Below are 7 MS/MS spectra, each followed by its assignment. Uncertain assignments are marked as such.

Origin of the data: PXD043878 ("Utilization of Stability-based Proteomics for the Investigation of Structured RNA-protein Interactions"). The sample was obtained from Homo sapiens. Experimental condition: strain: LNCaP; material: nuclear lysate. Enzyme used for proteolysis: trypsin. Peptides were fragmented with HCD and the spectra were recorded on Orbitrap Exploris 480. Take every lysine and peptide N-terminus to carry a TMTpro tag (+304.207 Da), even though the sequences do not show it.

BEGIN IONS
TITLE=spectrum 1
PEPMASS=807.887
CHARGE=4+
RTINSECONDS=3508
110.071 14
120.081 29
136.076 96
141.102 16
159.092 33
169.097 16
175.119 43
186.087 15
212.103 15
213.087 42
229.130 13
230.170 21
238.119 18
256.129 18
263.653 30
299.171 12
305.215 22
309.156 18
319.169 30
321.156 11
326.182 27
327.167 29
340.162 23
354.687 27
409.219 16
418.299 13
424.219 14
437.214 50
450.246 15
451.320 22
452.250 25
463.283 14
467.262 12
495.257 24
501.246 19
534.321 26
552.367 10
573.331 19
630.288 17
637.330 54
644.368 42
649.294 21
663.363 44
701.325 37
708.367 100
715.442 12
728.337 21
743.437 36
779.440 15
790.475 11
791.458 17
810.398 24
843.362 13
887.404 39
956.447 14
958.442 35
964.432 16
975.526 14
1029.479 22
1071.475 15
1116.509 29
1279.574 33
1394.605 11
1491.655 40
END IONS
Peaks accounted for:
| m/z | ion |
|---|---|
| 175.12 | y1 +R |
| 501.25 | y3 +YY |
| 630.29 | y4 +E |
| 701.33 | y5 +A |
| 887.40 | y6 +W |
| 958.44 | y7 +A |
| 1029.48 | y8 +A |
| 1116.51 | y9 +S |
| 1279.57 | y10 +Y |
| 1394.61 | y11 +D |
| 1491.66 | y12 +P |
| 964.43 | y17 2+ |
| 452.25 | b1 +M(+15.99) |
| 637.33 | b3 +GQ |
| 708.37 | b4 +A |
| 975.53 | b7 +VPA |
| 321.16 | y2-NH3 |
| 573.33 | b3-CH4SO |
| 644.37 | b4-CH4SO |
| 743.44 | b5-CH4SO |
| 141.10 | internal PA-CO |
| 169.10 | internal PA |
| 186.09 | internal GQ |
| 212.10 | internal PGG |
| 213.09 | internal PD |
| 238.12 | internal PTG-H2O |
| 256.13 | internal PTG |
| 299.17 | internal QAV |
| 309.16 | internal PPGG |
| 327.17 | internal APTG |
| 340.16 | internal PGGQ |
| 424.22 | internal PAPTG |
| 437.21 | internal PPGGQ |
| 495.26 | internal PAPTGA |
| 136.08 | imm(Y) |
| 159.09 | imm(W) |
| 305.22 | intact tag |
Candidate: M(+15.99)GQAVPAPTGAPPGGQPDYSAAWAEYYR (very strong)

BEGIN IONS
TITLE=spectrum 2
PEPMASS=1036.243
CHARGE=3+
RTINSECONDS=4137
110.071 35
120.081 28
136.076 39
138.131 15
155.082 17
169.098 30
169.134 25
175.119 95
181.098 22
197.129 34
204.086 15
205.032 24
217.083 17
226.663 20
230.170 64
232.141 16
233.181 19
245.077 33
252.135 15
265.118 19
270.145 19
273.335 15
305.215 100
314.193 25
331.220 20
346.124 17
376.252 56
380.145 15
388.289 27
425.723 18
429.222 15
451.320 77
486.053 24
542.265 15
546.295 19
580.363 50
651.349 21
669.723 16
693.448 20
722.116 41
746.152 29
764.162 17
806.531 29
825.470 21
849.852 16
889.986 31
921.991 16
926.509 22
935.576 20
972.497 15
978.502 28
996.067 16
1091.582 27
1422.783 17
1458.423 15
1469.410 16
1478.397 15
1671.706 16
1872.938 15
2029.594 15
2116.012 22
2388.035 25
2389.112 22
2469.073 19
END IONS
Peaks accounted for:
| m/z | ion |
|---|---|
| 451.32 | y1 +K |
| 580.36 | y2 +E |
| 693.45 | y3 +I |
| 806.53 | y4 +L |
| 935.58 | y5 +E |
| 376.25 | b1 +A |
| 921.99 | b12 2+ |
| 978.50 | b13-H2O 2+ |
| 305.22 | intact tag |
Candidate: ATM(+15.99)DAGKLVSDEMVVELIEK (strong)

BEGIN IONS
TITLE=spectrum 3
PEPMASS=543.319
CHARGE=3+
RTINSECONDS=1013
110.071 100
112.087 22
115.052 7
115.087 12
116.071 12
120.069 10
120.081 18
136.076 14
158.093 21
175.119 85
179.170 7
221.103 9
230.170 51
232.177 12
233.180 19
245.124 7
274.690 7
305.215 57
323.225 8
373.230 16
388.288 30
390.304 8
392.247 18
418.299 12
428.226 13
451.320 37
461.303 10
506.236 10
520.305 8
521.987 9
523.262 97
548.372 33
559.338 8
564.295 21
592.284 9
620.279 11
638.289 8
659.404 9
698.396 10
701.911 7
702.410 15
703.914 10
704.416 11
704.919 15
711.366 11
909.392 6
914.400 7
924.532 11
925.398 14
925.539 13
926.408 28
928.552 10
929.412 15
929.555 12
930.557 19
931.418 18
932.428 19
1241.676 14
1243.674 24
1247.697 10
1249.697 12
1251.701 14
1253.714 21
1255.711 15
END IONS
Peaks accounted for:
| m/z | ion |
|---|---|
| 175.12 | y1 +R |
| 158.09 | y1-NH3 |
| 698.40 | y6-CH4SO |
| 521.99 | prec-CH4SO 3+ |
| 112.09 | imm(R-NH3) |
| 305.22 | intact tag |
Candidate: KEM(+15.99)IAQQR (weak)

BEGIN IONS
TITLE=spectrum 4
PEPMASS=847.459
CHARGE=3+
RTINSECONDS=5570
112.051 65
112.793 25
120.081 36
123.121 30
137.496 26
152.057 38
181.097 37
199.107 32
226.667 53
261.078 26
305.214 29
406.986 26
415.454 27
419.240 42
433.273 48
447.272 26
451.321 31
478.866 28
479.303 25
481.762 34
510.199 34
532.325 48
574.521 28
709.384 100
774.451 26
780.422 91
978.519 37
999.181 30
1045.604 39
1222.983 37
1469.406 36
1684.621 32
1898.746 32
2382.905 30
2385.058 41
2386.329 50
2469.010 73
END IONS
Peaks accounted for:
| m/z | ion |
|---|---|
| 419.24 | y3 +PFR |
| 532.33 | y4 +I |
| 774.45 | y6 +LE |
| 1045.60 | y9 +SAI |
| 433.27 | b1 +Q |
| 709.38 | b3 +FE |
| 780.42 | b4 +A |
| 978.52 | b6 +PT |
| 120.08 | imm(F) |
| 305.21 | intact tag |
Candidate: QFEAPTLAEGFSAILEIPFR (strong)

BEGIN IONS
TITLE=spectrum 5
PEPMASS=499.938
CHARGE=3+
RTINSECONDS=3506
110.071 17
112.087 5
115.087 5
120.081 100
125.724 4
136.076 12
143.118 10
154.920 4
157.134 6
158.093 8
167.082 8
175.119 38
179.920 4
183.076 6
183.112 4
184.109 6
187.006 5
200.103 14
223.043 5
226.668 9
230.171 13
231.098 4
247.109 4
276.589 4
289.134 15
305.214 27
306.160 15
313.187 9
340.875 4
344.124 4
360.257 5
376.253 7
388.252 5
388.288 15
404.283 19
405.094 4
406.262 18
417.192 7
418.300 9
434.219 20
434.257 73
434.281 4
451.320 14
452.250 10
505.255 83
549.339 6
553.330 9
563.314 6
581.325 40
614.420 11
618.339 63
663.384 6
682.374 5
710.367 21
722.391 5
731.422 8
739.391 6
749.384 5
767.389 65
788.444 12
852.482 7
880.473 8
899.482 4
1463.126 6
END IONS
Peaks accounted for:
| m/z | ion |
|---|---|
| 175.12 | y1 +R |
| 306.16 | y2 +M |
| 434.22 | y3 +Q |
| 505.26 | y4 +A |
| 618.34 | y5 +L |
| 731.42 | y6 +L |
| 788.44 | y7 +G |
| 434.26 | b1 +E |
| 581.33 | b2 +F |
| 710.37 | b3 +E |
| 767.39 | b4 +G |
| 880.47 | b5 +L |
| 158.09 | y1-NH3 |
| 289.13 | y2-NH3 |
| 417.19 | y3-NH3 |
| 899.48 | y8-H2O |
| 563.31 | b2-H2O |
| 749.38 | b4-H2O |
| 406.26 | a1 |
| 553.33 | a2 |
| 682.37 | a3 |
| 739.39 | a4 |
| 852.48 | a5 |
| 200.10 | internal AQ |
| 313.19 | internal LAQ |
| 112.09 | imm(R-NH3) |
| 120.08 | imm(F) |
| 305.21 | intact tag |
Candidate: EFEGLLAQMR (very strong)

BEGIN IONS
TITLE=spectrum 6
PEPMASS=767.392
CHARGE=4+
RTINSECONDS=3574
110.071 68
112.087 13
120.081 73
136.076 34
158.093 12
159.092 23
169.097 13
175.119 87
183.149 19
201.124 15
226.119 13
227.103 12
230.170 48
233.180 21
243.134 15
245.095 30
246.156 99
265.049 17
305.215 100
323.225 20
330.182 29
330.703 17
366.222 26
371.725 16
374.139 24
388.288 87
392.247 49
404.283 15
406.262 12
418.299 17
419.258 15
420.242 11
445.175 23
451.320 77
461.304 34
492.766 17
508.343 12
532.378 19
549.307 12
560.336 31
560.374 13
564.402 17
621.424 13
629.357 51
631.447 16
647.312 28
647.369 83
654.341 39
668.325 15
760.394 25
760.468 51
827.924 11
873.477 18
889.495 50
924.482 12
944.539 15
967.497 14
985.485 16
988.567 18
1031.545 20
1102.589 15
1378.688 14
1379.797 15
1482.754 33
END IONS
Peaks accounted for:
| m/z | ion |
|---|---|
| 175.12 | y1 +R |
| 330.18 | y5 2+ |
| 492.77 | y8 2+ +PLD |
| 549.31 | y9 2+ +L |
| 406.26 | b1 +T |
| 827.92 | b11 2+ |
| 985.49 | b13 2+ +WE |
| 158.09 | y1-NH3 |
| 967.50 | y8-NH3 |
| 112.09 | imm(R-NH3) |
| 120.08 | imm(F) |
| 159.09 | imm(W) |
| 305.22 | intact tag |
Candidate: TLSPEFNERFEWELPLDEAQRR (strong)

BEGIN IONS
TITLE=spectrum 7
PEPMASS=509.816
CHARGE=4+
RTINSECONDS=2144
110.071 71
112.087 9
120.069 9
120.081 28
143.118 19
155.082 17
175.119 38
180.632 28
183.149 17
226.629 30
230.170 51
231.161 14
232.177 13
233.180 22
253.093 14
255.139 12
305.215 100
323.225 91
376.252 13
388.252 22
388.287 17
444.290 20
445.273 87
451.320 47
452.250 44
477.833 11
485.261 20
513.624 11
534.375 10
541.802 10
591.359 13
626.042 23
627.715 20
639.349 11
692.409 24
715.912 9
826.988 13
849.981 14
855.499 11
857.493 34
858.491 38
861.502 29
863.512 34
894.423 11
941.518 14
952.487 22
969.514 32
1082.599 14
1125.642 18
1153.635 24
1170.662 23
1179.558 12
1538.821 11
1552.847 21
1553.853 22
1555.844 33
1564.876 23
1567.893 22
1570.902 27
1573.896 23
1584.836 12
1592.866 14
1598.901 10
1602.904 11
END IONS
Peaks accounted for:
| m/z | ion |
|---|---|
| 451.32 | y1 +K |
| 477.83 | y3 2+ +AK |
| 534.38 | y4 2+ +L |
| 231.16 | b1 2+ +R |
| 969.51 | b5 |
| 485.26 | b5 2+ |
| 1082.60 | b6 +L |
| 541.80 | b6 2+ |
| 1153.64 | b7 +A |
| 591.36 | b2-NH3 |
| 692.41 | b3-NH3 |
| 952.49 | b5-NH3 |
| 941.52 | a5 |
| 1125.64 | a7 |
| 112.09 | imm(R-NH3) |
| 120.08 | imm(F) |
| 305.22 | intact tag |
Candidate: RFTMELAKK (very strong)